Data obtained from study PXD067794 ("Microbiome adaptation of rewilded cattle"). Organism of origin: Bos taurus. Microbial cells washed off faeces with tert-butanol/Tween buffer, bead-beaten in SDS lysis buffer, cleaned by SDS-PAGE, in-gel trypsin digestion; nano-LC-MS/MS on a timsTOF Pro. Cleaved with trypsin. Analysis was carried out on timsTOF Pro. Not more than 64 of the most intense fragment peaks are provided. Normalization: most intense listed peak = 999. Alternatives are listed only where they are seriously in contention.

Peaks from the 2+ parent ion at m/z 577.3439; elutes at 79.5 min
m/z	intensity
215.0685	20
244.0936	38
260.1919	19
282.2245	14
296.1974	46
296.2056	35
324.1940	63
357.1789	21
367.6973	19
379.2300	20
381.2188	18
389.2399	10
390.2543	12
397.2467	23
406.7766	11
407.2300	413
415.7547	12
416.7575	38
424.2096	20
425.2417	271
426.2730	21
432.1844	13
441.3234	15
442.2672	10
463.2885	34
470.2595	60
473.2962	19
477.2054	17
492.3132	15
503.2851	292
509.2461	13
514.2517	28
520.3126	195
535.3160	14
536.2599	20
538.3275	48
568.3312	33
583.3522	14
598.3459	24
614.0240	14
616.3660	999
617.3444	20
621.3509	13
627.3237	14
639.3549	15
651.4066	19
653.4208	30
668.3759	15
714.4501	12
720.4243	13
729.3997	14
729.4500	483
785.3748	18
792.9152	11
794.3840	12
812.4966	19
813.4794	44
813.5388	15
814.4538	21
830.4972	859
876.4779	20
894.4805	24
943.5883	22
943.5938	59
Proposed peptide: [Gln->pyro-Glu]-QVITLLNELK (prob. 0.99)
Modifications: cyclisation to pyroglutamate on the N-terminus | Formula: C53H92N12O16 | Monoisotopic mass: 1152.6754 Da | From protein: Acetyl-CoA acyltransferase 1 (ACAA1, Q3ZC41) | Location: 386-395 | Measured neutral mass: 1152.673 Da
Fragment ions:
215.0685	20	unknown
244.0936	38	internal-NE
260.1919	19	y2
282.2245	14	unknown
296.1974	46	a3
296.2056	35	unknown
324.1940	63	b3
357.1789	21	internal-LNE
367.6973	19	unknown
379.2300	20	unknown
381.2188	18	unknown
389.2399	10	y3
390.2543	12	unknown
397.2467	23	a4
406.7766	11	unknown
407.2300	413	b4-H2O
415.7547	12	y7++
416.7575	38	unknown
424.2096	20	unknown
425.2417	271	b4
426.2730	21	unknown
432.1844	13	unknown
441.3234	15	unknown
442.2672	10	internal-TLLN
463.2885	34	y8-H2O++
470.2595	60	internal-LLNE
473.2962	19	unknown
477.2054	17	unknown
492.3132	15	unknown
503.2851	292	y4
509.2461	13	unknown
514.2517	28	unknown
520.3126	195	b5-H2O
535.3160	14	unknown
536.2599	20	unknown
538.3275	48	b5
568.3312	33	precursor-H2O++
583.3522	14	unknown
598.3459	24	y5-H2O
614.0240	14	unknown
616.3660	999	y5
617.3444	20	unknown
621.3509	13	unknown
627.3237	14	unknown
639.3549	15	unknown
651.4066	19	b6
653.4208	30	unknown
668.3759	15	unknown
714.4501	12	unknown
720.4243	13	unknown
729.3997	14	unknown
729.4500	483	y6
785.3748	18	unknown
792.9152	11	unknown
794.3840	12	unknown
812.4966	19	y7-H2O
813.4794	44	y7-NH3
813.5388	15	unknown
814.4538	21	unknown
830.4972	859	y7
876.4779	20	b8-H2O
894.4805	24	b8
943.5883	22	y8
943.5938	59	unknown